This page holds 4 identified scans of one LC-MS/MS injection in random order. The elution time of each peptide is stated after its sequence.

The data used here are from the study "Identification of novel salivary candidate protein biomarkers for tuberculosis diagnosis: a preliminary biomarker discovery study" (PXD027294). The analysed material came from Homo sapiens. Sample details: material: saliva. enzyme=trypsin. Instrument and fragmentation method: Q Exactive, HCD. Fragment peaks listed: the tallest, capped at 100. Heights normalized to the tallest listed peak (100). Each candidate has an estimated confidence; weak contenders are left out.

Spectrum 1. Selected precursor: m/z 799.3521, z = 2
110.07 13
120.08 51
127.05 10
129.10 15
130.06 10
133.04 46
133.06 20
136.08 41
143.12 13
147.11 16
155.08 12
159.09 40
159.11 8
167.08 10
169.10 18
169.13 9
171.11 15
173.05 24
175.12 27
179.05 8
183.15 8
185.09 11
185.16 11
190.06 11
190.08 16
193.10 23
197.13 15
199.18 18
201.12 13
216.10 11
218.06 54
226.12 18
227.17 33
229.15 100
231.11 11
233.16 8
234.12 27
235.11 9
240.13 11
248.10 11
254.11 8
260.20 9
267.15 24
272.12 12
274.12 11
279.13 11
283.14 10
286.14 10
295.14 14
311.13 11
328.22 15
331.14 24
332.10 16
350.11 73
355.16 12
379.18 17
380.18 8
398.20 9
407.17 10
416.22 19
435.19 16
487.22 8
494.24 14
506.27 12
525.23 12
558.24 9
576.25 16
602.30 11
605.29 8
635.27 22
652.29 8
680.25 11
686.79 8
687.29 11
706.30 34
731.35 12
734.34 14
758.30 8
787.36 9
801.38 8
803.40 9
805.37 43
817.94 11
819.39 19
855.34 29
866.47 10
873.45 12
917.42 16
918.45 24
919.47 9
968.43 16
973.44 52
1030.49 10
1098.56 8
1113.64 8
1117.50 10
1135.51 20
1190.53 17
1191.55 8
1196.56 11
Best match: VPSSYAEALC[+57.0215]GLC[+57.0215]GN
Match probability: 0.99
Assigned peaks:
- y1, 133.06
- y2, 190.08
- y3, 350.11
- y6, 680.25
- b2, 197.13
- b6, 605.29
- b7, 734.34
- b8, 805.37
- b9, 918.45
- b11, 1135.51
- y2-NH3, 173.05
- y3-H2O, 332.10
- b8-H2O, 787.36
- b11-H2O, 1117.50
- a2, 169.13
- immonium C(cam), 133.04
- immonium Y, 136.08
tR = 63.3 min

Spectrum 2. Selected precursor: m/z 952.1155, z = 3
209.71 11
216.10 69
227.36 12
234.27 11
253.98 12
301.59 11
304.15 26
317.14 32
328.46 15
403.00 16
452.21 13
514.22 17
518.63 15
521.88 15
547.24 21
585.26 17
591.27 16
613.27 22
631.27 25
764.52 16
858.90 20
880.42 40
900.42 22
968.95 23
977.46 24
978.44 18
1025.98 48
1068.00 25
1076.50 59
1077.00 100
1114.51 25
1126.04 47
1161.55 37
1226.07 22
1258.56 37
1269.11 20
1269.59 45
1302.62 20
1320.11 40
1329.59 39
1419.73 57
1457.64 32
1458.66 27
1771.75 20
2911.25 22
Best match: SQTSQAVTGGHTQIQAGSHTETVEQDR as its M+1 isotope
Match probability: 0.85
Competing matches: none of these, 0.15
Assigned peaks:
- y4, 547.24
- y8, 977.46
- y9, 1114.51
- y11, 1258.56
- y12, 1329.59
- y13, 1457.64
- y16++, 900.42
- y17++, 968.95
- y19++, 1025.98
- y20++, 1076.50
- y21++, 1126.04
- y22++, 1161.55
- y24++, 1269.11
- b2, 216.10
- b3, 317.14
- y20-NH3++, 1068.00
- b5-H2O, 514.22
- b6-H2O, 585.26
- y20++ isotope, 1077.00
tR = 24.5 min

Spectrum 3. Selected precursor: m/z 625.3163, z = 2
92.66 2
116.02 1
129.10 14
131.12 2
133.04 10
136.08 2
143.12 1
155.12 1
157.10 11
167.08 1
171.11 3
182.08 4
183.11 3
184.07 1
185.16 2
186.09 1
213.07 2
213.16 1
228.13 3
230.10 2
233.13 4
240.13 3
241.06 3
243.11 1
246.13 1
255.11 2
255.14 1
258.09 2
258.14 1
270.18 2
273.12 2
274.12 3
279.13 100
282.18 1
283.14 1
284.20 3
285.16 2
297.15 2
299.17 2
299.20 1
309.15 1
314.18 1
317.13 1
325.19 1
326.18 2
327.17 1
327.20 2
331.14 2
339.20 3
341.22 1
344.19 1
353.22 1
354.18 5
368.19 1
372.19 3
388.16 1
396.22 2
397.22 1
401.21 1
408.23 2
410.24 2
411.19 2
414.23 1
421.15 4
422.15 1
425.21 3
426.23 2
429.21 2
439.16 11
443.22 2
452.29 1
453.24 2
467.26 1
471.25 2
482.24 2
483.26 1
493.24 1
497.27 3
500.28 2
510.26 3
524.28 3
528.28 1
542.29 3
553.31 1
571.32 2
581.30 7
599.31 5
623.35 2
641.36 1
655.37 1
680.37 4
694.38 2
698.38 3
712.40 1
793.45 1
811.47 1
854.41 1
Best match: GVAGGSVAVLC[+57.0215]PY
Match probability: 0.95
Assigned peaks:
- y1, 182.08
- y2, 279.13
- y3, 439.16
- b2, 157.10
- b3, 228.13
- b4, 285.16
- b6, 429.21
- b7, 528.28
- b8, 599.31
- b9, 698.38
- b10, 811.47
- y3-H2O, 421.15
- b6-H2O, 411.19
- b7-H2O, 510.26
- b8-H2O, 581.30
- b9-H2O, 680.37
- b10-H2O, 793.45
- a2, 129.10
- a6, 401.21
- a7, 500.28
- a8, 571.32
- internal VA-CO, 143.12
- internal VA, 171.11
- internal VL-CO, 185.16
- internal AGG, 186.09
- internal VL, 213.16
- internal C[+57.0215]P-CO, 230.10
- internal SVA-H2O, 240.13
- internal LC[+57.0215]-CO, 246.13
- internal C[+57.0215]P, 258.09
- internal SVA, 258.14
- internal VAV, 270.18
- internal AGGS, 273.12
- internal LC[+57.0215], 274.12
- internal AVL, 284.20
- immonium C(cam), 133.04
- immonium Y, 136.08
tR = 59.7 min

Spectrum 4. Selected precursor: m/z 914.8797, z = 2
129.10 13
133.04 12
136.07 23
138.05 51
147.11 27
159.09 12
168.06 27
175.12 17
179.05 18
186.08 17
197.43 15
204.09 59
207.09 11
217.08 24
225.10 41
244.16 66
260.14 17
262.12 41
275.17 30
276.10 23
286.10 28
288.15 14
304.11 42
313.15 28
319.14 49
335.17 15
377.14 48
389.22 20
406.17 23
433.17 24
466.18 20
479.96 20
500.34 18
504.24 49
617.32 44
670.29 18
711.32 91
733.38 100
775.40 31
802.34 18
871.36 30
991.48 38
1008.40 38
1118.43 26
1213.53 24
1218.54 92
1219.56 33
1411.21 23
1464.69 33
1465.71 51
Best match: TDSFC[+57.0215]PLHC[+57.0215]PAHSHY
Match probability: 0.99
Assigned peaks:
- y2, 319.14
- y3, 406.17
- y6, 711.32
- y8, 1008.40
- y10, 1218.54
- b2, 217.08
- b3, 304.11
- b9, 1118.43
- b3-H2O, 286.10
- b4-H2O, 433.17
- internal HC[+57.0215]PA, 466.18
- immonium C(cam), 133.04
- immonium Y, 136.07
tR = 32.5 min